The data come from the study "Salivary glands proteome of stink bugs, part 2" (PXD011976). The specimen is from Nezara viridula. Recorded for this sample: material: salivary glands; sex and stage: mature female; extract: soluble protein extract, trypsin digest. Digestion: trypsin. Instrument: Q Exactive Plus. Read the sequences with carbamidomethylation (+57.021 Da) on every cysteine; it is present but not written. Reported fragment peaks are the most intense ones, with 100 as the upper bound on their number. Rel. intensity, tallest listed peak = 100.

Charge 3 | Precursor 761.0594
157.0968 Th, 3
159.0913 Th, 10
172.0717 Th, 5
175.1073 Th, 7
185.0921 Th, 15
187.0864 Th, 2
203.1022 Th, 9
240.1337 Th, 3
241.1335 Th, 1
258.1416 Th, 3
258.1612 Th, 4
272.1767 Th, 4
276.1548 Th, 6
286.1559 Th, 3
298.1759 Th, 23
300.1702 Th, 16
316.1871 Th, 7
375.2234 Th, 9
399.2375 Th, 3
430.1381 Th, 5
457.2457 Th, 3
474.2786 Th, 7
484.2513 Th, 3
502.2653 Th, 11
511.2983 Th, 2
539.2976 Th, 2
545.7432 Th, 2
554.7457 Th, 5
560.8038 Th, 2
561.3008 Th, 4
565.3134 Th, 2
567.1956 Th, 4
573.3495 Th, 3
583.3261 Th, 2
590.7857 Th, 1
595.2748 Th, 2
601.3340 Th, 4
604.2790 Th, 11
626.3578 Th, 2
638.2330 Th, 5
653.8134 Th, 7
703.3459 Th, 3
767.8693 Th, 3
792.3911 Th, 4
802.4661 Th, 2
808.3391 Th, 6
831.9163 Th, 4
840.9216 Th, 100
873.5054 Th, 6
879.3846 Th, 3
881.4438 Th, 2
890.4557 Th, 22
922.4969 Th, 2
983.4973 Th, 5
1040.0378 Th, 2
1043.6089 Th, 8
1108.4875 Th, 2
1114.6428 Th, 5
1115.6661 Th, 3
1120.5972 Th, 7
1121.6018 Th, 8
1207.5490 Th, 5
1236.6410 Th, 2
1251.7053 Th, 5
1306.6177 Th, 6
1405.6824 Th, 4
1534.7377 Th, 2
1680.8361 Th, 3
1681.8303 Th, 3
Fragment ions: [(276.1548, "y2"), (375.2234, "y3"), (802.4661, "y7"), (873.5054, "y8"), (1043.6089, "y10"), (1114.6428, "y11"), (1251.7053, "y12"), (626.3578, "y12^2+"), (792.3911, "y15^2+"), (1680.8361, "y16"), (840.9216, "y16^2+"), (890.4557, "y17^2+"), (983.4973, "y18^2+"), (1040.0378, "y19^2+"), (203.1022, "b2"), (316.1871, "b3"), (502.2653, "b4"), (601.3340, "b5"), (258.1416, "y2-H2O"), (831.9163, "y16-H2O^2+"), (881.4438, "y17-H2O^2+"), (185.0921, "b2-H2O"), (298.1759, "b3-H2O"), (484.2513, "b4-H2O"), (583.3261, "b5-H2O"), (175.1073, "a2"), (258.1612, "internal-WV-CO"), (272.1767, "internal-LW-CO"), (286.1559, "internal-WV"), (300.1702, "internal-LW"), (399.2375, "internal-LWV"), (430.1381, "internal-PGCD"), (567.1956, "internal-PGCDH"), (638.2330, "internal-PGCDHA"), (159.0913, "immonium W"), (1681.8303, "y16 iso1")]
Best candidate: TTLWVPGCDHAGIATQVVVEK (0.99)
Mods: only the fixed ones
Chemical formula: C101H161N27O31S
Precursor mass error: -0.4 ppm
Cleavages seen: 12 of 20
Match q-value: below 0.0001
From protein: Valine--tRNA ligase (NEZAVI_LOCUS2904, A0A9P0H341)
Species: Nezara viridula
Observed mass: 2280.156 Da